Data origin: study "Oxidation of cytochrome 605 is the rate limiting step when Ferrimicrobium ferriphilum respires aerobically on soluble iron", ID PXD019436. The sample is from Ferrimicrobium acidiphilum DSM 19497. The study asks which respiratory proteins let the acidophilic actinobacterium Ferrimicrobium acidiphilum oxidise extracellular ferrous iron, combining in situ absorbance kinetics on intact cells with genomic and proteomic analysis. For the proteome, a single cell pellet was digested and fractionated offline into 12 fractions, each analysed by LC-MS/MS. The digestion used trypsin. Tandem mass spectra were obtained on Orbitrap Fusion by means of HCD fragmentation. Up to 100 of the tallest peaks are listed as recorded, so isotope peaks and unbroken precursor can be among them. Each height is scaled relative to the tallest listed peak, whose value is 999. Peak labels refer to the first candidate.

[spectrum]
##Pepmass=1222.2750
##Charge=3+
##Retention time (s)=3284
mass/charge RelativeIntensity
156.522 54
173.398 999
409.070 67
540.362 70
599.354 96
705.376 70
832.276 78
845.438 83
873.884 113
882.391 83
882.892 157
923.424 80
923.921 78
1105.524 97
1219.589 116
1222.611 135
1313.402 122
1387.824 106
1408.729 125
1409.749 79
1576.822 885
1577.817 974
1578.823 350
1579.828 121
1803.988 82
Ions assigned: y13 13C (1577.817); y13 (1576.822); y13 13C2 (1578.823); b16(2+) 13C (882.892); y11 (1408.729); y13 13C3 (1579.828); b10 (1105.524); y5 (599.354); b16(2+) (882.391)
Assignment: HAVYSAMMTLLDEGDEVLIPAPYWVTYPEVVR 0.60 or something unlisted 0.40